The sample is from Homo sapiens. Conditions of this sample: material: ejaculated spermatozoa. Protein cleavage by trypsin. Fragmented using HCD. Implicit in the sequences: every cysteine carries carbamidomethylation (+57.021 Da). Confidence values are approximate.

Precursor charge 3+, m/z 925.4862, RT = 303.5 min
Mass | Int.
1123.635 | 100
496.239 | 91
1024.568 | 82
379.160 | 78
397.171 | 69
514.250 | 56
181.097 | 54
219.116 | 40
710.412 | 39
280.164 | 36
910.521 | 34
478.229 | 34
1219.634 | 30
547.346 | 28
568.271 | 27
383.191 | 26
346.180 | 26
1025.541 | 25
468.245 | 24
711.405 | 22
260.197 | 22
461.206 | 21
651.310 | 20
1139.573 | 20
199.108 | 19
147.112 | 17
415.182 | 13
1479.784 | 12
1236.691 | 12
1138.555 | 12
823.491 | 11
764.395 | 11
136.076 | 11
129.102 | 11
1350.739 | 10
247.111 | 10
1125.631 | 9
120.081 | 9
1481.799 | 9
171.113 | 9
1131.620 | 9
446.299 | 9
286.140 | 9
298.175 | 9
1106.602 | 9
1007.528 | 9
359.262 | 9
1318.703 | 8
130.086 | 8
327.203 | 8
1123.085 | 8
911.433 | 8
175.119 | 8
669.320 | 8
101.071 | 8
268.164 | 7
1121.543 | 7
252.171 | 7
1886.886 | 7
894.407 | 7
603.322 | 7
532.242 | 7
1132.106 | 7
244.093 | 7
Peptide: ESPTVPVADNATIENIVNSIYTSVLK [secure, 99%]
Theoretical neutral mass: 2773.4386 Da
Species: Homo sapiens
Measured neutral mass: 2773.437 Da
Assignments: 1123.635: y10 | 496.239: b5-H2O | 1024.568: y9 | 397.171: b4-H2O | 514.250: b5 | 181.097: int PT-H2O | 710.412: y6 | 280.164: int PTV-H2O | 910.521: y8 | 478.229: int NSIY | 547.346: y5 | 568.271: int PVADNA | 383.191: int PVAD | 260.197: y2 | 199.108: int PT | 147.112: y1 | 415.182: b4 | 1479.784: y13 | 823.491: y7 | 136.076: immonium Y | 129.102: y1-H2O | 1350.739: y12 | 171.113: int VA | 446.299: y4 | 286.140: a3 | 298.175: int PTV | 1106.602: y10-NH3 | 1007.528: y9-NH3 | 359.262: y3 | 130.086: y1-NH3 | 327.203: int NIV | 268.164: int PVA | 244.093: int EN